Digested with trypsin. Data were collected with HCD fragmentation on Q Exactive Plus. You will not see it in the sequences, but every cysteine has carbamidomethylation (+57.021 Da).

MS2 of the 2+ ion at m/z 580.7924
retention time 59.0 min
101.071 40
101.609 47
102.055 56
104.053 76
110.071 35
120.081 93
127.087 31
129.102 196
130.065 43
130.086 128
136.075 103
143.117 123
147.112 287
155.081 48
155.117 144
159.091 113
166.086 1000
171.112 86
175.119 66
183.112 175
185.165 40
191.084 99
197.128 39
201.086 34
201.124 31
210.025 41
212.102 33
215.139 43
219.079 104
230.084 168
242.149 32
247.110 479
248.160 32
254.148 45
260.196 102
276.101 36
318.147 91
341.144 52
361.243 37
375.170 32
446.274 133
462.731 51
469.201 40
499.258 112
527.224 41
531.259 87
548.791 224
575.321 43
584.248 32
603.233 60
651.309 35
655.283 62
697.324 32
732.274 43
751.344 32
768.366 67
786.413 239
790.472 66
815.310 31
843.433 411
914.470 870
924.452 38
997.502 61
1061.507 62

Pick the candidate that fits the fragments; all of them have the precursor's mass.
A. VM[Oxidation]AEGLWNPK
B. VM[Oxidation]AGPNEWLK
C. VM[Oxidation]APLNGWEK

B (VM[Oxidation]AGPNEWLK).

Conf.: 99%
Fragment assignments: 914.470 (y8), 247.110 (b2), 843.433 (y7), 147.112 (y1), 786.413 (y6), 548.791 (parent-CH4SO 2+), 129.102 (y1-H2O), 183.112 (b2-CH4SO), 446.274 (y3), 130.086 (y1-NH3), 159.091 (imm(W)), 499.258 (y9-CH4SO 2+), 219.079 (internal M[Oxidation]A), 260.196 (y2), 191.084 (internal M[Oxidation]A-CO), 318.147 (b3), 531.259 (y9 2+), 104.053 (imm(M)), 1061.507 (y9), 997.502 (y9-CH4SO), 102.055 (imm(E)), 341.144 (internal PNE), 155.081 (internal GP), 254.148 (b3-CH4SO), 575.321 (y4), 527.224 (internal PNEW), 276.101 (internal M[Oxidation]AG), 651.309 (b7-CH4SO), 212.102 (internal PN), 375.170 (b4), 127.087 (internal GP-CO)